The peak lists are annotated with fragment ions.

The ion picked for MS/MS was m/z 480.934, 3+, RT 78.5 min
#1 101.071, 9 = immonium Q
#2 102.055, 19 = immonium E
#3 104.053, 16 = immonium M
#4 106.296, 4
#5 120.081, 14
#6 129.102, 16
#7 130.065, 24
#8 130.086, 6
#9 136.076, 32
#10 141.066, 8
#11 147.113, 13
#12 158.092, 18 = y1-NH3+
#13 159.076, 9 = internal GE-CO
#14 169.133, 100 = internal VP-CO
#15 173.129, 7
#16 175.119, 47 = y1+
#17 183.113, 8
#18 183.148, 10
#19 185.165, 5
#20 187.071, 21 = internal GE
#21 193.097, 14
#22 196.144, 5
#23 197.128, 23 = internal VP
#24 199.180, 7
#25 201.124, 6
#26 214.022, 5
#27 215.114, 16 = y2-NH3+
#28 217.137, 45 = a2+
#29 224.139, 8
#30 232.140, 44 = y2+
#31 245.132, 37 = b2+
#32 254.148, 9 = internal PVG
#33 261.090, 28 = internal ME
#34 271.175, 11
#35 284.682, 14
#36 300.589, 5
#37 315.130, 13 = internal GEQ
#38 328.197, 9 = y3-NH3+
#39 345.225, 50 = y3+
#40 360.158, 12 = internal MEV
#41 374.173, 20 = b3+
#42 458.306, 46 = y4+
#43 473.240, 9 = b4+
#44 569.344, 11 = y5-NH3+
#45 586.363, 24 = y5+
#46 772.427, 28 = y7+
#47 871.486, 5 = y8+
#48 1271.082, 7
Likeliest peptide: IMEVPVGEQLIGR, 99%
Mods: none | Chemical formula: C63H109N17O19S | Calculated monoisotopic mass: 1439.7806 Da | Bond coverage: 10 of 12 | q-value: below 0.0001 | Protein match: ATP synthase subunit alpha (atpA, A0A0B6AST7) | Residues: 94-106 | Protein's organism: Priestia megaterium | Precursor neutral mass: 1439.780 Da

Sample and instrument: The specimen is from Priestia megaterium NBRC 15308 = ATCC 14581. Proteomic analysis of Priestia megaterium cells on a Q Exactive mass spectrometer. Sample details: strain: NBRC 15308 (ATCC 14581). Digestion was done with trypsin. Instrument used: Q Exactive.